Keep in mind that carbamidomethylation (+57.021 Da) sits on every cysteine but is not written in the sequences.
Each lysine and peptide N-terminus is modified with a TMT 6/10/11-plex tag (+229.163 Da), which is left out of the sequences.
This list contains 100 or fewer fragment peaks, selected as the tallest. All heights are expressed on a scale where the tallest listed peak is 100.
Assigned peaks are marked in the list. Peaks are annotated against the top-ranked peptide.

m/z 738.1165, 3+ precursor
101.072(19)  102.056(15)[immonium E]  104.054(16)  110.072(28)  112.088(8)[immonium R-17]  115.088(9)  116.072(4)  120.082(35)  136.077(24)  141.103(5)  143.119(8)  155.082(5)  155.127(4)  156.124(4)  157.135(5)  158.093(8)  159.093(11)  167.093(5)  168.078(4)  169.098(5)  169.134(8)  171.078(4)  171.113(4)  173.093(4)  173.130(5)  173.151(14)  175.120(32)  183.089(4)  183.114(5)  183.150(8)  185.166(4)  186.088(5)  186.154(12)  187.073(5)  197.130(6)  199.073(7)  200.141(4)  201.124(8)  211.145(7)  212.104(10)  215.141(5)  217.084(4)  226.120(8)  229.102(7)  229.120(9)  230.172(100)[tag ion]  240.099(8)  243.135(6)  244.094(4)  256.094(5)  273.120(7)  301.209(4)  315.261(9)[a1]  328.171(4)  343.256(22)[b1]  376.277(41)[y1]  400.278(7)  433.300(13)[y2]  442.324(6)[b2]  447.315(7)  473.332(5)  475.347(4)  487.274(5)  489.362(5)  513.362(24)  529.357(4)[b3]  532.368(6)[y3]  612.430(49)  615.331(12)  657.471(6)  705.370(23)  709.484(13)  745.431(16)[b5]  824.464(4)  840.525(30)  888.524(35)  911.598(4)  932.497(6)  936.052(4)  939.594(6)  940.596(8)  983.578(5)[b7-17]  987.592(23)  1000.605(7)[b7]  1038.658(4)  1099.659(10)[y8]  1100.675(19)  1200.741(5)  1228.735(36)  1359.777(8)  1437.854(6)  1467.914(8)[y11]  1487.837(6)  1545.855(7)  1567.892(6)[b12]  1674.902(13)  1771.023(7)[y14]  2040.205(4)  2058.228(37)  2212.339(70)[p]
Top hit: LVSSEVRLPVEELVGK
How sure: 0.90
Mods: only the fixed ones
Calculated monoisotopic mass: 2211.3244 Da
Mass error: +1.5 ppm
Matched intensity: 29%
Backbone bonds with an ion: 10 of 15
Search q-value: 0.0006
Source protein: DNA gyrase subunit B (gyrB, Q0KFR6)
Location: 368-383
Organism: Cupriavidus necator
Residues whose order the peaks leave open: S4-E5, V6-R7, P9-E12

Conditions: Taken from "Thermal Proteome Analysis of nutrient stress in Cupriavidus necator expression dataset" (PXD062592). Biological source: Cupriavidus necator H16. The study examines how Cupriavidus necator H16 responds to nitrogen limitation, which induces PHA bioplastic production. Cells were grown 48 h in minimal gluconate medium with full or limited ammonium. They were compared by expression proteomics and by TMT-labelled thermal proteome profiling of intact cells across a heat gradient. Sample conditions: strain: H16; material: cells. Enzyme: trypsin. The spectra were recorded on Q Exactive. Multiply charged fragments may be listed at their singly charged m/z, since the data were charge-deconvoluted.